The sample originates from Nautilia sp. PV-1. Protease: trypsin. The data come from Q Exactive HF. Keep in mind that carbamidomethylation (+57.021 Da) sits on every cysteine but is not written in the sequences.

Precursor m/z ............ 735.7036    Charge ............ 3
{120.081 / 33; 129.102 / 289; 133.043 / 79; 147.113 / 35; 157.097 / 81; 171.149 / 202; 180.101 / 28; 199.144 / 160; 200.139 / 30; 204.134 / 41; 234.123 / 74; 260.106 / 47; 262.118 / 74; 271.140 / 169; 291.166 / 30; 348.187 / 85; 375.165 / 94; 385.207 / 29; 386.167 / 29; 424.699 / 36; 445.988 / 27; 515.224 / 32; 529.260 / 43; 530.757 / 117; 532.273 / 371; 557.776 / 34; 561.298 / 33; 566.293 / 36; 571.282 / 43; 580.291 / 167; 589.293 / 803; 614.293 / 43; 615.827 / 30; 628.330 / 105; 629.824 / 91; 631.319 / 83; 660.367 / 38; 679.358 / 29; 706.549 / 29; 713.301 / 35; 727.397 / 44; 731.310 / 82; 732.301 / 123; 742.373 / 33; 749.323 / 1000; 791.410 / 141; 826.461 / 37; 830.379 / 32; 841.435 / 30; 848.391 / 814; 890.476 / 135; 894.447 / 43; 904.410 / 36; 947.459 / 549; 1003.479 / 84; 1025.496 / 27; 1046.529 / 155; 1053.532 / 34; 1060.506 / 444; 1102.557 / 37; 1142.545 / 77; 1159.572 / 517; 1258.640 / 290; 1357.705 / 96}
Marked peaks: 147.113 [y1 +K]; 204.134 [y2 +G]; 291.166 [y3 +S]; 348.187 [y4 +G]; 532.273 [y6 +PS]; 589.293 [y7 +G]; 749.323 [y8 +C]; 375.165 [y8++]; 848.391 [y9 +V]; 424.699 [y9++]; 947.459 [y10 +V]; 1046.529 [y11 +V]; 894.447 [y18++]; 157.097 [b2 +GV]; 271.140 [b3 +N]; 631.319 [b6 +FNV]; 1060.506 [b10]; 530.757 [b10++]; 1159.572 [b11 +V]; 580.291 [b11++]; 1258.640 [b12 +V]; 629.824 [b12++]; 1357.705 [b13 +V]; 679.358 [b13++]; 571.282 [y7-H2O]; 731.310 [y8-H2O]; 732.301 [y8-NH3]; 830.379 [y9-H2O]; 515.224 [b5-NH3]; 614.293 [b6-NH3]; 1142.545 [b11-NH3]; 129.102 [a2]; 171.149 [internal-VV-CO]; 199.144 [internal-VV]; 234.123 [internal-NF-CO]; 260.106 [internal-VC]; 262.118 [internal-NF]; 385.207 [internal-GEVV]; 386.167 [internal-PSGSG]; 120.081 [imm F]; 133.043 [imm C(cam)]
Matches: {"GVNFNVDKGEVVVVCGPSGSGK": 0.99}
Calculated mass: 2204.0896 Da; Backbone bonds with an ion: 15 of 21; Observed mass: 2204.089 Da